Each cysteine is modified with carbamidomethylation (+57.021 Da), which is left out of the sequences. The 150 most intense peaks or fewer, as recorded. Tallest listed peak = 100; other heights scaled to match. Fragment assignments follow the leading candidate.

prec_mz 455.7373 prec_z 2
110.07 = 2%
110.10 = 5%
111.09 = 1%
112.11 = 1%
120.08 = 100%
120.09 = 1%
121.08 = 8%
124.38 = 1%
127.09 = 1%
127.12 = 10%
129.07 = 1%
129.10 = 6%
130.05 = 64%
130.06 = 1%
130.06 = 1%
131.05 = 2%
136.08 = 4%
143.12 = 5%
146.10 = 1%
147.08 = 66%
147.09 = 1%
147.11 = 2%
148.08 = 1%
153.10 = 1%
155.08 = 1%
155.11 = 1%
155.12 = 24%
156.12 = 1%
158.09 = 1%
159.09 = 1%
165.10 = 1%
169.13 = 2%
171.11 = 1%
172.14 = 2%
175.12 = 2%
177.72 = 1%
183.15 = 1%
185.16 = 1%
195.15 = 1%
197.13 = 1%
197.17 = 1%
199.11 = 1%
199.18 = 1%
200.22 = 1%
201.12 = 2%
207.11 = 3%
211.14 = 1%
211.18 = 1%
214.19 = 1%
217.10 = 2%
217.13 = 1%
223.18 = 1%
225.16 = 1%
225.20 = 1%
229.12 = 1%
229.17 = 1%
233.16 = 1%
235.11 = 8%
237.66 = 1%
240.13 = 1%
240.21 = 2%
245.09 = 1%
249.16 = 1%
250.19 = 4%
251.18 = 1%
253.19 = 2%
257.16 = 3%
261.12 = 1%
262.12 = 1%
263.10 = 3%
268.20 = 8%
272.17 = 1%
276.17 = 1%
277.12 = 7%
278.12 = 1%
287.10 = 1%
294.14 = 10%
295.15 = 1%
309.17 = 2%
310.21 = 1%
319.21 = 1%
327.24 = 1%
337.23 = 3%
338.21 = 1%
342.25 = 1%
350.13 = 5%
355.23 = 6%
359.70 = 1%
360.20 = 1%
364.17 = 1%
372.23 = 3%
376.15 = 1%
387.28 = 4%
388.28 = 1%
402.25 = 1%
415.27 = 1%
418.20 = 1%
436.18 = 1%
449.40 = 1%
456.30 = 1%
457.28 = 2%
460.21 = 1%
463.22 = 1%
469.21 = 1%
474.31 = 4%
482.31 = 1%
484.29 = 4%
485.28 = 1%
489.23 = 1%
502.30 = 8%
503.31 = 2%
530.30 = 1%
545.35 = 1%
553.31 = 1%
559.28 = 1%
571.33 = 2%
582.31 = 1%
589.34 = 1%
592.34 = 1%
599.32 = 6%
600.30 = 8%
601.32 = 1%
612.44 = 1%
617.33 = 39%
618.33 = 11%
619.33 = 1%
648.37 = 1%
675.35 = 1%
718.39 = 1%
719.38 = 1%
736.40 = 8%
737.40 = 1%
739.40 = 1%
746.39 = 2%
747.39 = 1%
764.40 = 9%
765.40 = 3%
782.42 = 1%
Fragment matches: 120.08 = imm F, 121.08 = imm F isotope, 127.12 = a1, 129.07 = y1-H2O, 130.05 = y1-NH3, 131.05 = y1-NH3 isotope, 147.08 = y1, 148.08 = y1 isotope, 155.12 = b1, 156.12 = b1 isotope, 201.12 = int(LS), 207.11 = int(SF-CO), 217.10 = int(SF-H2O), 235.11 = int(SF), 240.21 = a2, 250.19 = b2-H2O, 251.18 = b2-NH3, 263.10 = int(FD), 268.20 = b2, 277.12 = y2-NH3, 278.12 = y2-NH3 isotope, 294.14 = y2, 295.15 = y2 isotope, 309.17 = b5++, 327.24 = a3, 337.23 = b3-H2O, 338.21 = b3-NH3, 350.13 = int(SFD), 355.23 = b3, 474.31 = a4, 484.29 = b4-H2O, 502.30 = b4, 503.31 = b4 isotope, 599.32 = b5-H2O, 600.30 = b5-NH3, 617.33 = b5, 618.33 = b5 isotope, 619.33 = b5 2nd isotope, 736.40 = a6, 737.40 = a6 isotope, 746.39 = b6-H2O, 747.39 = b6-H2O isotope, 764.40 = b6, 765.40 = b6 isotope
Rank 1: (+26.02)-KLSFDFQ
Assignment confidence: 90%
PTMs: an acetaldehyde adduct on the N-terminus; Monoisotopic mass: 909.4596 Da; Error: +0.5 ppm; Share of listed intensity explained: 80%; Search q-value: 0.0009; Species: Homo sapiens; Precursor neutral mass: 909.460 Da; Residues the ladder does not order: none

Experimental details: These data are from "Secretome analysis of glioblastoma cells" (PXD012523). The sample comes from Homo sapiens. The sample: strain: LN308 glioblastoma cell line; material: conditioned medium (secretome); medium: serum-free DMEM; extract: ethanol-precipitated proteins, tryptic digest. The proteins underwent trypsin digestion. The mass spectrometer used was Q Exactive, with HCD as the fragmentation method.